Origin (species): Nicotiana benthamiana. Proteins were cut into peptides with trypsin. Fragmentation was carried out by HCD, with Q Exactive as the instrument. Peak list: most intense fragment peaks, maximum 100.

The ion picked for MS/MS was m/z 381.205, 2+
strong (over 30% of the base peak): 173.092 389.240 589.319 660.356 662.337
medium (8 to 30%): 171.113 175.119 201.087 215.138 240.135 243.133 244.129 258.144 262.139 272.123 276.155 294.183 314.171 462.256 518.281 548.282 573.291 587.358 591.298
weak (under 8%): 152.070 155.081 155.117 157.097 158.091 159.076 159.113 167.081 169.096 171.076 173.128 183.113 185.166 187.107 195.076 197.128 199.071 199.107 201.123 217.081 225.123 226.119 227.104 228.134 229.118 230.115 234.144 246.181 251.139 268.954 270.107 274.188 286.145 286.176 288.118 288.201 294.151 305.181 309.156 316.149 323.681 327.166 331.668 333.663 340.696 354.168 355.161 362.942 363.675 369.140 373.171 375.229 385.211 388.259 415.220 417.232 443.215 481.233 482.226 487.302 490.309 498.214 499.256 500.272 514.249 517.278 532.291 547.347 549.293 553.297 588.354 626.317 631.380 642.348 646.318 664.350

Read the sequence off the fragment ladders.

The 2+ precursor at m/z 381.205 corresponds to a neutral mass of 760.395 Da.

Reading from the C-terminal end, the y series starts at water plus a proton (19.018):
y2 276.155: +257.137 = perhaps E + K, or R + T (order unknown)
y3 389.240: +113.085 = L/I
y4 518.281: +129.041 = E
y5 589.319: +71.038 = A
y6 660.356: +71.037 = A
Taking the last y ion from MH+ leaves 101.05 = T

Starting from a proton (1.007), the b series reads from the N-terminus:
b2 173.092: +172.085 = perhaps A + T (order unknown)
b3 244.129: +71.037 = A
b4 373.171: +129.042 = E
Last b ion to whole peptide (MH+, less water): 370.22 = a gap of unknown composition

The steps fix TAAEL[257.137 Da], where a mass stands for residues that they leave open. L stands for leucine or isoleucine, which have the same mass.

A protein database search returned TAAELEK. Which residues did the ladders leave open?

EK weighs 257.138, for the gap of 257.137.
Its calculated mass is 760.397 Da, and the precursor gives 760.395.

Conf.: 98%
Marked peaks:
155.081,b2-H2O
173.092,b2
201.087,internal-AE
215.138,internal-EL-CO
225.123,internal-EL-H2O
226.119,b3-H2O
243.133,internal-EL
244.129,b3
258.144,y2-H2O
272.123,internal-AAE
276.155,y2
314.171,internal-AEL
355.161,b4-H2O
373.171,b4
385.211,internal-AAEL
389.240,y3
443.215,internal-AELE
500.272,y4-H2O
518.281,y4
589.319,y5
642.348,y6-H2O
660.356,y6